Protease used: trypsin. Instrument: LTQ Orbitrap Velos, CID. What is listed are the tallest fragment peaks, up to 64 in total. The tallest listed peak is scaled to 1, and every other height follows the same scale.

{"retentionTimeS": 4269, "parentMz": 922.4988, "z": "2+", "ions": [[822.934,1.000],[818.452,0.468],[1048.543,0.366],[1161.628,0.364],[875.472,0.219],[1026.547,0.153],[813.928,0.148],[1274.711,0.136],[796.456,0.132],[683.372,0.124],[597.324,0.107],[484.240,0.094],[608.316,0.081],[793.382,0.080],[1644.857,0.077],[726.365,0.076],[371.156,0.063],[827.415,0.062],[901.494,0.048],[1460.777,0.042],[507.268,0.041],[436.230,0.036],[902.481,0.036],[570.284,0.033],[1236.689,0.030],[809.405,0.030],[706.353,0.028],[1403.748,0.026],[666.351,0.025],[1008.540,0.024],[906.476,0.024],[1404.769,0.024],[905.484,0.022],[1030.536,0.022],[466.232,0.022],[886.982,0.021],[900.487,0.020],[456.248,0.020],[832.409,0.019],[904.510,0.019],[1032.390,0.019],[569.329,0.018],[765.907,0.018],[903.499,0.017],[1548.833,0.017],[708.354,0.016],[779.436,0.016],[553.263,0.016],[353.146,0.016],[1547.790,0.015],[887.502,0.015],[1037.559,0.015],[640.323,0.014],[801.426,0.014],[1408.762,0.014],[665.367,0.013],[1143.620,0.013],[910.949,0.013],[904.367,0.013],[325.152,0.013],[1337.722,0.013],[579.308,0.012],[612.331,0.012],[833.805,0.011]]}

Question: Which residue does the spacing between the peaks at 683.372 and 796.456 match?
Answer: The gap amounts to 113.084; the matching residue is leucine or isoleucine (L/I) at residue mass 113.084.

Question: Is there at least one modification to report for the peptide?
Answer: None.

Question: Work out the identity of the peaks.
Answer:
y3 436.230
y4 507.268
y5 608.316
y7 818.452
y9 1048.543
y10 1161.628
y11 1274.711
y12 1403.748
y13 1460.777
y15 1644.857
y15^2 822.934
y16^2 886.982
b6 570.284
b7 683.372
b8 796.456
b10 1026.547
b12 1236.689
b13 1337.722
b14 1408.762
y7-NH3 801.426
y8-H2O 901.494
y8-NH3 902.481
y9-H2O 1030.536
y10-H2O 1143.620
y15-H2O^2 813.928
b6-NH3 553.263
b7-H2O 665.367
b7-NH3 666.351
b8-NH3 779.436
b10-H2O 1008.540
int(PSGE) 371.156
int(PSGEI) 484.240
int(PSGEII) 597.324

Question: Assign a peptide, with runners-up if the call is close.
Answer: AKPSGEIIETPITANFR (near certain)

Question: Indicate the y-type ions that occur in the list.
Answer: y3, y4, y5, y7, y9, y10, y11, y12, y13, y15 and y16.

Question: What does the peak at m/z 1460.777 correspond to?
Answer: m/z 1460.777: y13, the last 13 residues (GEIIETPITANFR), charge 1+.

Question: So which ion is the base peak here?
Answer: For m/z 822.934, the assignment is y15^2: the last 15 residues (PSGEIIETPITANFR), charge 2+.

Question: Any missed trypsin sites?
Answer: Zero.